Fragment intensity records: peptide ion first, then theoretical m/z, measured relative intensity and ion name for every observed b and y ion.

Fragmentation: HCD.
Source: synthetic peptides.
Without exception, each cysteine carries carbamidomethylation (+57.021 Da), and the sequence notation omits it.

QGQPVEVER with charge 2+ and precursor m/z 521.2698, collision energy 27
```text
(175.119 4) y1+
(186.087 9) b2+
(304.162 6) y2+
(314.146 22) b3+
(364.701 39) y6++
(403.230 11) y3+
(428.730 1) y7++
(532.273 23) y4+
(631.341 7) y5+
(728.394 100) y6+
(856.452 7) y7+
(913.474 5) y8+
```

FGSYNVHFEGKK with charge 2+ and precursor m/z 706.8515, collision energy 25
```text
(147.113 46) y1+
(205.097 21) b2+
(275.208 5) y2+
(292.129 32) b3+
(332.229 46) y3+
(455.193 4) b4+
(461.272 24) y4+
(479.759 6) y8++
(541.241 2) b9++
(561.291 37) y9++
(569.235 11) b5+
(604.807 94) y10++
(608.340 49) y5+
(633.317 75) y11++
(668.304 26) b6+
(745.399 100) y6+
(805.363 32) b7+
(844.468 37) y7+
(952.431 19) b8+
(958.510 53) y8+
(1081.474 38) b9+
(1121.574 15) y9+
(1138.495 8) b10+
(1208.606 8) y10+
(1265.627 7) y11+
(1266.590 40) b11+
```

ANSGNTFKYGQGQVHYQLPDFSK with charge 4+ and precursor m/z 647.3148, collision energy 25
```text
(147.113 3) y1+
(186.087 27) b2+
(234.145 1) y2+
(273.119 6) b3+
(381.213 9) y3+
(567.783 1) y9++
(589.621 1) y15+++
(593.293 4) y5+
(632.320 7) y16+++
(681.346 13) y11++
(706.377 3) y6+
(709.857 10) y12++
(715.025 19) y18+++
(753.039 13) y19+++
(772.047 31) y20+++
(773.886 4) y13++
(795.376 18) b15++
(801.057 100) y21+++
(802.397 19) y14++
(839.072 19) y22+++
(883.928 10) y15++
(947.976 3) y16++
(997.499 3) y8+
```

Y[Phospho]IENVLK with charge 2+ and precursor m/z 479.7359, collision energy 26
```text
(147.113 21) y1+
(260.197 20) y2+
(357.121 15) b2+
(358.221 2) y6++
(359.265 6) y3+
(473.308 20) y4+
(486.164 2) b3+
(600.207 4) b4+
(602.351 100) y5+
(699.275 12) b5+
(715.435 12) y6+
(812.359 2) b6+
```

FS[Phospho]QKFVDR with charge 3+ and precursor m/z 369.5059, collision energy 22
```text
(175.119 32) y1+
(195.111 2) y3++
(268.645 14) y4++
(286.117 5) b4++
(290.146 54) y2+
(315.074 5) b2+
(332.692 16) y5++
(359.652 4) b5++
(389.214 88) y3+
(396.722 10) y6++
(480.221 47) y7++
(536.283 100) y4+
(571.228 5) b4+
(664.378 18) y5+
(718.296 5) b5+
```

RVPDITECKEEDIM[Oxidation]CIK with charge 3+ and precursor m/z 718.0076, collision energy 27
```text
(147.113 20) y1+
(256.177 20) b2+
(468.257 80) b4+
(567.263 20) y4+
(581.341 40) b5+
(614.803 60) b10++
(671.296 60) y10++
(679.324 40) b11++
(680.347 60) y5+
(682.388 40) b6+
(736.838 80) b12++
(793.380 40) b13++
(795.374 20) y6+
(811.431 100) b7+
(842.883 40) y13++
(924.417 40) y7+
(971.461 60) b8+
(1053.459 60) y8+
```

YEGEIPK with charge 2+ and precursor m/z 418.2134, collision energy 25
```text
(147.113 3) y1+
(244.166 56) y2+
(293.113 31) b2+
(350.135 2) b3+
(357.250 7) y3+
(479.177 4) b4+
(486.292 2) y4+
(543.314 100) y5+
(592.261 2) b5+
(672.356 48) y6+
```

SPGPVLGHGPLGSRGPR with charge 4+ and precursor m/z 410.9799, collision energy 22
```text
(185.092 13) b2+
(242.114 4) b3+
(345.193 5) y10+++
(364.200 2) y11+++
(373.203 3) b8++
(401.714 2) b9++
(401.895 8) y12+++
(420.246 5) y8++
(434.918 5) y13+++
(448.757 16) y9++
(467.269 25) y14+++
(486.276 100) y15+++
(517.286 5) y10++
(518.627 17) y16+++
(545.797 14) y11++
(602.339 9) y12++
(651.873 3) y13++
```

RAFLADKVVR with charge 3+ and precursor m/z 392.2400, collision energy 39
```text
(175.119 100) y1+
(228.146 10) b2+
(251.179 2) y4++
(274.187 22) y2+
(308.692 2) y5++
(344.211 2) y6++
(373.256 37) y3+
(375.214 45) b3+
(451.266 8) b8++
(488.298 28) b4+
(501.351 20) y4+
(559.335 14) b5+
(616.378 15) y5+
(674.362 11) b6+
(687.415 11) y6+
(802.457 2) b7+
```

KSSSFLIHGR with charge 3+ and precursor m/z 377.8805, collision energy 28
```text
(175.119 10) y1+
(185.103 29) y3++
(216.134 1) b2+
(232.140 29) y2+
(241.645 11) y4++
(298.187 6) y5++
(369.199 100) y3+
(371.722 10) y6++
(390.198 3) b4+
(415.238 11) y7++
(458.754 11) y8++
(482.283 67) y4+
(502.270 20) y9++
(537.267 17) b5+
(595.367 31) y5+
(650.351 15) b6+
(742.436 12) y6+
(763.435 2) b7+
(829.468 12) y7+
```